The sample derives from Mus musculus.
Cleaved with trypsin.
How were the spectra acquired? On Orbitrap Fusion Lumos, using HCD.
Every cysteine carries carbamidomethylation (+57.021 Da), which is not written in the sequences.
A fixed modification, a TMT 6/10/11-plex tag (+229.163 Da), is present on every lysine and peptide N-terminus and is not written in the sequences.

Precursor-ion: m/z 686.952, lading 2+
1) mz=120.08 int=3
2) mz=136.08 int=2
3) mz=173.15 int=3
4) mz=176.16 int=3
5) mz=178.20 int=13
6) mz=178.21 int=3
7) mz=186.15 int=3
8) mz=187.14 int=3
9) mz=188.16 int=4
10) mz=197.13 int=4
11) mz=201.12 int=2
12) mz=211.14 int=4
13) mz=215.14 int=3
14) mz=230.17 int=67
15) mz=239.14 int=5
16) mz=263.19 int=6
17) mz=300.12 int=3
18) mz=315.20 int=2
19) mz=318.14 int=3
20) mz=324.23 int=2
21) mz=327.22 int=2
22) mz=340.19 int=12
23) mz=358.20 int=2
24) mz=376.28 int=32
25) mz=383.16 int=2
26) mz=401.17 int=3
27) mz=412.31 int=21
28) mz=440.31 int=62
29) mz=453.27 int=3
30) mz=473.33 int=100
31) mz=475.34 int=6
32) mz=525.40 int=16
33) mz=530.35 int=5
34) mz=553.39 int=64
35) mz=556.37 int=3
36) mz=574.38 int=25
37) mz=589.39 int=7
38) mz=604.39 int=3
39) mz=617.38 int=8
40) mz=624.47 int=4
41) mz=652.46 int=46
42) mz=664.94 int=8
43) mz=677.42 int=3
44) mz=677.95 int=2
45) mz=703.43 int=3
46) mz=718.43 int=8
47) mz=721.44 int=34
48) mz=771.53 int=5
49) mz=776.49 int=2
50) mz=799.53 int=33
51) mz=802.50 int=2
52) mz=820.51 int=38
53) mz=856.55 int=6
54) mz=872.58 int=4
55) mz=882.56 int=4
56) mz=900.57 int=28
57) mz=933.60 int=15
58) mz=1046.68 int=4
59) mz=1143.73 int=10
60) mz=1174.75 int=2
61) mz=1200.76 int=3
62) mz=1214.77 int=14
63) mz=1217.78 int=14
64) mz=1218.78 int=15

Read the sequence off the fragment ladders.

In neutral form, the 2+ precursor at m/z 686.952 has a mass of 1371.889 Da.

Start at 19.018 (water plus a proton) and follow the y series from the C-terminus:
y1 376.28: +357.26 = K(+229.16)
y2 473.33: +97.05 = P
y3 574.38: +101.05 = T
y4 721.44: +147.06 = F
y5 820.51: +99.07 = V
y6 933.60: +113.09 = L/I
y7 1046.68: +113.08 = L/I
Remaining mass between the last y ion and MH+: 326.22 = P with the terminal +229.16

b-ion series, N-terminus onward, starting at 1.007 (a proton):
b1 327.22: +326.21 = P with the terminal +229.16
b2 440.31: +113.09 = L/I
b3 553.39: +113.08 = L/I
b4 652.46: +99.07 = V
b5 799.53: +147.07 = F
b6 900.57: +101.04 = T
From the last b ion to the whole peptide (MH+ - H2O): 454.32 = tentatively K(+229.16) + P, order unknown

We match the spectrum to PLIVFTPK, calculated mass 1371.890 Da. Telling L from I takes more than these masses.

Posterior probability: 0.99
Fragment assignments:
mz,ion
376.28,y1 +K
473.33,y2 +P
574.38,y3 +T
721.44,y4 +F
820.51,y5 +V
933.60,y6 +I
1046.68,y7 +L
327.22,b1 +P
440.31,b2 +L
553.39,b3 +I
652.46,b4 +V
799.53,b5 +F
900.57,b6 +T
556.37,y3-H2O
703.43,y4-H2O
802.50,y5-H2O
882.56,b6-H2O
412.31,a2
525.40,a3
624.47,a4
771.53,a5
872.58,a6
677.95,precursor-H2O++
120.08,imm(F)
230.17,intact tag